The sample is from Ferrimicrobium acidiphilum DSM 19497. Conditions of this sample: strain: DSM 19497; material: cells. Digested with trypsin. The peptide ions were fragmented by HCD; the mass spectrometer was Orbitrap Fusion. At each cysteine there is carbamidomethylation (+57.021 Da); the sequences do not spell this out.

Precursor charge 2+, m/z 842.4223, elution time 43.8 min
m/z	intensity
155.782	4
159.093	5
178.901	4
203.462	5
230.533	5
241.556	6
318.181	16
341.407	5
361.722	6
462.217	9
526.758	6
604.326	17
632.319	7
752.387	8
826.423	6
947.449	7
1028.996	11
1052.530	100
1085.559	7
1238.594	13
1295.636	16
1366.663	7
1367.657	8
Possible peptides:
* GIFAGWPESSYTLAGK, 0.90
Theoretical neutral mass: 1682.8304 Da; Precursor error: -0.2 ppm; Bonds covered: 5 of 15; Residues the ladder does not order: G1-F3, P7-E8, S9-K16
Identified fragments:
ion	m/z
imm W	159.093
b3	318.181
internal-FAGW	462.217
y10++	526.758
a6	604.326
b6	632.319
y8	826.423
y10	1052.530
y11	1238.594
y12	1295.636
y13	1366.663
y13 isotope	1367.657